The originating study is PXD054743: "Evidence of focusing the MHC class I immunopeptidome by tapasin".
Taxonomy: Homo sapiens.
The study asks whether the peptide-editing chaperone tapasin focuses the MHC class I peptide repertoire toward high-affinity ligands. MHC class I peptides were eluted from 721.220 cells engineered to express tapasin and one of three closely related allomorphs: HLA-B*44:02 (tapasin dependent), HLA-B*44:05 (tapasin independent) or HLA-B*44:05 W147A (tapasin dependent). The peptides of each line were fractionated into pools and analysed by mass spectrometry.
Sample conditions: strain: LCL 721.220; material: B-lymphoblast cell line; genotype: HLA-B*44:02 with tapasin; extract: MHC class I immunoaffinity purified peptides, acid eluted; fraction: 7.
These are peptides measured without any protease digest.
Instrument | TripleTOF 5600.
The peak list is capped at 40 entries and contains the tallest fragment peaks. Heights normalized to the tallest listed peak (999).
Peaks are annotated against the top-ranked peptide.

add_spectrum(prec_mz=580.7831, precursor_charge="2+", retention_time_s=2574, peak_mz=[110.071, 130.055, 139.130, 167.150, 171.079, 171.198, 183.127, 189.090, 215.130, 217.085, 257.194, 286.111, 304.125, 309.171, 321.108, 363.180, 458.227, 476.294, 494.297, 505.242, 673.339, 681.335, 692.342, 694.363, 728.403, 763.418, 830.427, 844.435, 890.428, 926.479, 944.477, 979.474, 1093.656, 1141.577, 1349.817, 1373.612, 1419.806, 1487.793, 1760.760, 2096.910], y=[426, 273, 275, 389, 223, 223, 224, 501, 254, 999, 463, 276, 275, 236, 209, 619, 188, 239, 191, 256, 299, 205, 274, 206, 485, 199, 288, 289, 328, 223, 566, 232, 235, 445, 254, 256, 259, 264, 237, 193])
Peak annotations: 494.297: y4, 728.403: y6 +SF, 944.477: y8 +TD, 217.085: b2 +SE, 979.474: b9, 926.479: y8-H2O, 890.428: b8-H2O, 189.090: a2
Shortlist:
1. SETDSFKLAY, probability 90%
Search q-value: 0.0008 | Protein match: Synergin gamma (SYNRG, Q9UMZ2) | Residues: 1275-1284 | Taxon: Homo sapiens | Measured neutral mass: 1159.552 Da